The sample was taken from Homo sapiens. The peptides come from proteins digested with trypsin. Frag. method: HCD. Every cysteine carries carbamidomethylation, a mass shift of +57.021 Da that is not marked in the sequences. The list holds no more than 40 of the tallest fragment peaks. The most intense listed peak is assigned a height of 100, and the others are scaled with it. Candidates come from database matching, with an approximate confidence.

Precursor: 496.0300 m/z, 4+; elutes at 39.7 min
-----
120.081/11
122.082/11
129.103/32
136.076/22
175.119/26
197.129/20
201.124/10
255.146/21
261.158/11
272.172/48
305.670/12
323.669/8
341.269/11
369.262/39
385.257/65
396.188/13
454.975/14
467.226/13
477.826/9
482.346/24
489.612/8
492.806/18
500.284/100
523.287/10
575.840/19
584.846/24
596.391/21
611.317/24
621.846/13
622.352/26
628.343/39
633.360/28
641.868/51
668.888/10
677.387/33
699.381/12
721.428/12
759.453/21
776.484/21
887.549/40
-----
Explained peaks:
ion	m/z
y1 +R	175.119
y2 +P	272.172
y3 +L	385.257
y4 +D	500.284
y5 +Q	628.343
y6 +A	699.381
b3 +RLV	369.262
b4 +L	482.346
b5 +N	596.391
b6 +Y	759.453
b7 +K	887.549
b8++ +P	492.806
b10++ +PS	584.846
b11++ +N	641.868
b12++ +A	677.387
y2-NH3	255.146
y5-NH3	611.317
y5-H2O++	305.670
b10-H2O++	575.840
b11-NH3++	633.360
a3	341.269
PPSN internal	396.188
PPSNA internal	467.226
imm. Y	136.076
Best match: RLVLNYKPPSNAQDLPR
Probability correct: 99%
Mods: none; Monoisotopic mass: 1980.0905 Da; Intensity explained: 76%; Precursor neutral mass: 1980.091 Da; Order not fixed by the main ion series: R1-V3, P9-S10